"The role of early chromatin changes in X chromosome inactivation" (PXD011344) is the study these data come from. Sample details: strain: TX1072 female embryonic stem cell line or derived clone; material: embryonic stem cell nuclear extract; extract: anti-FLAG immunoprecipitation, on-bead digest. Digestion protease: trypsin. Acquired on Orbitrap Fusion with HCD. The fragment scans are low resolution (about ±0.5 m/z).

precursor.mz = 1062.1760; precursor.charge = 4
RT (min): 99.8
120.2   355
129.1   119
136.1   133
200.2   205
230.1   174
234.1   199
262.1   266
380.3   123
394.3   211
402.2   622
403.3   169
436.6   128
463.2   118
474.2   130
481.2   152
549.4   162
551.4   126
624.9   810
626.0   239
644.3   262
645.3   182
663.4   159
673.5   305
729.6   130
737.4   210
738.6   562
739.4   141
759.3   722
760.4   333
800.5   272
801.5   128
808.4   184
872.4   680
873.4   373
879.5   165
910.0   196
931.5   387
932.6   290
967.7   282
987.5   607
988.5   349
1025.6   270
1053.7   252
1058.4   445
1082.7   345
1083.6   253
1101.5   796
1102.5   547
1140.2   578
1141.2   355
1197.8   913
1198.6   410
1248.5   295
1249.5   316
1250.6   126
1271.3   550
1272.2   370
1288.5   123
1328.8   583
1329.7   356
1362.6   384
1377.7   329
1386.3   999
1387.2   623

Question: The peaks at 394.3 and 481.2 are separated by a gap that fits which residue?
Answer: Gap of 86.9 observed, consistent with residue mass 87.0 for serine (S).

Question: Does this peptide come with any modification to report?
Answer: No, nothing to report.

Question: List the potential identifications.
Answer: HGQASYDIDNFNIDDFDDDDDDDDWENIMHNFPASK (prob. 0.99)

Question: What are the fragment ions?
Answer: 234.1 (y2); 402.2 (y4); 549.4 (y5); 663.4 (y6); 800.5 (y7); 931.5 (y8); 737.4 (y12^2+); 910.0 (y15^2+); 967.7 (y16^2+); 1082.7 (y18^2+); 1140.2 (y19^2+); 1197.8 (y20^2+); 1271.3 (y21^2+); 1328.8 (y22^2+); 1386.3 (y23^2+); 394.3 (b4); 481.2 (b5); 644.3 (b6); 759.3 (b7); 380.3 (b7^2+); 872.4 (b8); 436.6 (b8^2+); 987.5 (b9); 1101.5 (b10); 551.4 (b10^2+); 1248.5 (b11); 624.9 (b11^2+); 1362.6 (b12); 738.6 (b13^2+); 129.1 (y1-H2O); 463.2 (b5-H2O); 120.2 (F immonium); 136.1 (Y immonium); 403.3 (y4 isotope); 760.4 (b7 isotope); 801.5 (y7 isotope); 873.4 (b8 isotope); 932.6 (y8 isotope); 988.5 (b9 isotope); 1102.5 (b10 isotope)